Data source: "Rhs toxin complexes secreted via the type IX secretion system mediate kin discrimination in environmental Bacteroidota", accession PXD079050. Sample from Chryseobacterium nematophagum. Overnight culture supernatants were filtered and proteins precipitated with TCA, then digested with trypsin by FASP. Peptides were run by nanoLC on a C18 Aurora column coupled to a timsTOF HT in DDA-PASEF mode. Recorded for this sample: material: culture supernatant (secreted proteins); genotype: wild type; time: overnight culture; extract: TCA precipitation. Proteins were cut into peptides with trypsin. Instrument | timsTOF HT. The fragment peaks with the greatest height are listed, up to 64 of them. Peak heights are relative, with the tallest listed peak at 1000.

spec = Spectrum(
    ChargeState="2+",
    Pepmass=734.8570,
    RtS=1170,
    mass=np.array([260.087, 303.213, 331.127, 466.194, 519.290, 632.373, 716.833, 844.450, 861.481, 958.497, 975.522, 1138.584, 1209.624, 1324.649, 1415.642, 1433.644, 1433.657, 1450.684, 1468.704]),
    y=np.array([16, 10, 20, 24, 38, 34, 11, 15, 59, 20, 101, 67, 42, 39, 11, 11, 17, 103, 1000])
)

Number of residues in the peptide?
13 residues in total.

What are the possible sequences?
GSDAYNQTLSEKR
Confidence: secure, 99%

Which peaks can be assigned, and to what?
b3 = 260.087; y2 = 303.213; b4 = 331.127; y4 = 519.290; y5 = 632.373; y7-17 = 844.450; y7 = 861.481; y8-17 = 958.497; y8 = 975.522; y9 = 1138.584; y10 = 1209.624; y11 = 1324.649; prec = 1468.704

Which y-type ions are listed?
y2, y4, y5, y7, y8, y9, y10 and y11.